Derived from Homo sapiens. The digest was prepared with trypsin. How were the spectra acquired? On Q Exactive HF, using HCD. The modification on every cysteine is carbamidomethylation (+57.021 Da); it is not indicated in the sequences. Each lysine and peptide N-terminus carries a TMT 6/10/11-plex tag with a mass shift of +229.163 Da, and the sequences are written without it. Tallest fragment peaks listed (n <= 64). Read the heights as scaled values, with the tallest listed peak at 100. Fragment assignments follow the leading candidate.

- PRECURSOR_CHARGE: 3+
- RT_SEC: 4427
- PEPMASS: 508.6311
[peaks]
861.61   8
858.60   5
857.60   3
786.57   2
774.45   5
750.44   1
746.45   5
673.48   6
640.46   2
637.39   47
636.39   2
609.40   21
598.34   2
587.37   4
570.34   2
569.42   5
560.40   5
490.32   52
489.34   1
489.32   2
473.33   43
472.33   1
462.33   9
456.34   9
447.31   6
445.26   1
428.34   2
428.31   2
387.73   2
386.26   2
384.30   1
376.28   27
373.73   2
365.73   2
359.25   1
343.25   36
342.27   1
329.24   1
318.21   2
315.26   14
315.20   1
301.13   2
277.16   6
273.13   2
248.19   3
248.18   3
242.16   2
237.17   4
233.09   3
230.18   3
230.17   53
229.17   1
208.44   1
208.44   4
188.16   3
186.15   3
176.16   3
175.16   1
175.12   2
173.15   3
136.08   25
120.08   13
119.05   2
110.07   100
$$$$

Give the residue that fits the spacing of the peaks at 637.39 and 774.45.
Observed difference: 137.06. Matching residue: histidine (H). Residue mass: 137.06.

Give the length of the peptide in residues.
8 residues.

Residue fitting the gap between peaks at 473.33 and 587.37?
Gap: 114.04 | Match: asparagine (N) | Residue mass: 114.04

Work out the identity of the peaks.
{"110.07": "imm(H)", "120.08": "imm(F)", "136.08": "imm(Y)", "230.17": "tag ion", "237.17": "y2^2+", "273.13": "internal HY-CO", "301.13": "internal HY", "315.26": "a1", "343.25": "b1", "359.25": "y1-NH3", "376.28": "y1", "387.73": "b4^2+", "462.33": "a2", "473.33": "y2", "490.32": "b2", "570.34": "y3-NH3", "587.37": "y3", "609.40": "a3", "637.39": "b3", "746.45": "a4", "750.44": "y4", "774.45": "b4"}

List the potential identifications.
LFFHYNPK (near certain)

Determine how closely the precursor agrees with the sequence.
Calculated m/z 508.6307 implies an error of +0.8 ppm.

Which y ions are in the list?
y1, y2, y3 and y4.